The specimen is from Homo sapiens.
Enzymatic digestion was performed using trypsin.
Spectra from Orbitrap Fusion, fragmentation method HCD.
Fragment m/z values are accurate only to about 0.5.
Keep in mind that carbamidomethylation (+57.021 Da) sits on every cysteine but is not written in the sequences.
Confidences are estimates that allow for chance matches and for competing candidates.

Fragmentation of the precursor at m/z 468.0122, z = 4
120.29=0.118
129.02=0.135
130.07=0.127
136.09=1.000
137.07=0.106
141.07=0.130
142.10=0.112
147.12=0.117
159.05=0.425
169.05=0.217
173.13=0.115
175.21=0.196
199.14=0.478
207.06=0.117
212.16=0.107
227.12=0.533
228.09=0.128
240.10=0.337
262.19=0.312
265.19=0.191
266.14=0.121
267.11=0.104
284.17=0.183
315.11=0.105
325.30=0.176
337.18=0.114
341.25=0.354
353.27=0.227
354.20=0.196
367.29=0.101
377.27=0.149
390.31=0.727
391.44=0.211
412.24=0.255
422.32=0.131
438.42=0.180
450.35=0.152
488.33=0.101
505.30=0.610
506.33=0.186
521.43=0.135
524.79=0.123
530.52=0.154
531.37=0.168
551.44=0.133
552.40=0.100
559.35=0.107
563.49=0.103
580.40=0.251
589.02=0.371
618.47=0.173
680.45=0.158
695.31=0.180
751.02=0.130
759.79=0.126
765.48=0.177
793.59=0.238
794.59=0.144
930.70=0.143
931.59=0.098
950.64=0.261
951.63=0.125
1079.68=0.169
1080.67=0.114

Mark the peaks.
147.12 y1 +K
390.31 y3 +SR
505.30 y4 +D
618.47 y5 +I
765.48 y6 +F
950.64 y8 +GQ
1079.68 y9 +E
589.02 y10²⁺ +P
227.12 b2 +IL
341.25 b3 +N
438.42 b4 +P
580.40 b6 +AA
488.33 y4-NH3
199.14 a2
391.44 y3 isotope
506.33 y4 isotope
951.63 y8 isotope
1080.67 y9 isotope

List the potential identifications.
ILNPAAIPEGQFIDSRK, probability 99%